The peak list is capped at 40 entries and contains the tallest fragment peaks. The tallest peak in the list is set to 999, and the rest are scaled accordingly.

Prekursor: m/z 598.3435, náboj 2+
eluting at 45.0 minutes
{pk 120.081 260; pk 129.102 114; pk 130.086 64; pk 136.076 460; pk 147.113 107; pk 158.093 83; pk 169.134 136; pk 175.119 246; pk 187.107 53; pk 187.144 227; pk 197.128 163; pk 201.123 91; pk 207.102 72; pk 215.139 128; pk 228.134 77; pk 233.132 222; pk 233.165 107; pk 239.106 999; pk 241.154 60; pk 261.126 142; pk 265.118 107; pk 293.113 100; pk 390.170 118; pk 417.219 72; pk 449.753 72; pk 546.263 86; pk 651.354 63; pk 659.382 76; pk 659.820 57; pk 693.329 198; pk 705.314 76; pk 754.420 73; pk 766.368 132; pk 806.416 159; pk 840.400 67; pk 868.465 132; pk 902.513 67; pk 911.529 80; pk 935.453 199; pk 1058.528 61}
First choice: LTLNDTLLHR [fairly high]
Mods: none
Theoretical neutral mass: 1194.6721 Da
Error: +0.3 ppm
Backbone bonds with an ion: 4 of 9
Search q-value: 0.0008
Protein's organism: Homo sapiens
Termini: one end was not made by the enzyme
Assignments:
{pk 120.081 260 "unassigned"; pk 129.102 114 "unassigned"; pk 130.086 64 "unassigned"; pk 136.076 460 "unassigned"; pk 147.113 107 "unassigned"; pk 158.093 83 "y1-NH3"; pk 169.134 136 "unassigned"; pk 175.119 246 "y1"; pk 187.107 53 "unassigned"; pk 187.144 227 "a2"; pk 197.128 163 "b2-H2O"; pk 201.123 91 "unassigned"; pk 207.102 72 "unassigned"; pk 215.139 128 "b2"; pk 228.134 77 "unassigned"; pk 233.132 222 "unassigned"; pk 233.165 107 "unassigned"; pk 239.106 999 "unassigned"; pk 241.154 60 "unassigned"; pk 261.126 142 "unassigned"; pk 265.118 107 "unassigned"; pk 293.113 100 "unassigned"; pk 390.170 118 "unassigned"; pk 417.219 72 "unassigned"; pk 449.753 72 "unassigned"; pk 546.263 86 "unassigned"; pk 651.354 63 "unassigned"; pk 659.382 76 "unassigned"; pk 659.820 57 "unassigned"; pk 693.329 198 "unassigned"; pk 705.314 76 "unassigned"; pk 754.420 73 "y6"; pk 766.368 132 "unassigned"; pk 806.416 159 "unassigned"; pk 840.400 67 "unassigned"; pk 868.465 132 "y7"; pk 902.513 67 "unassigned"; pk 911.529 80 "unassigned"; pk 935.453 199 "unassigned"; pk 1058.528 61 "unassigned"}

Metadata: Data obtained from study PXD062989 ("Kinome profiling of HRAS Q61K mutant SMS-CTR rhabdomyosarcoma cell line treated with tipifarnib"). organism=Homo sapiens. Experimental condition: strain: SMS-CTR; material: rhabdomyosarcoma cell line; genotype: HRAS Q61K mutant; extract: multiplexed kinase inhibitor bead enrichment. Enzymatic digestion was performed using trypsin. Acquisition: HCD on Q Exactive HF.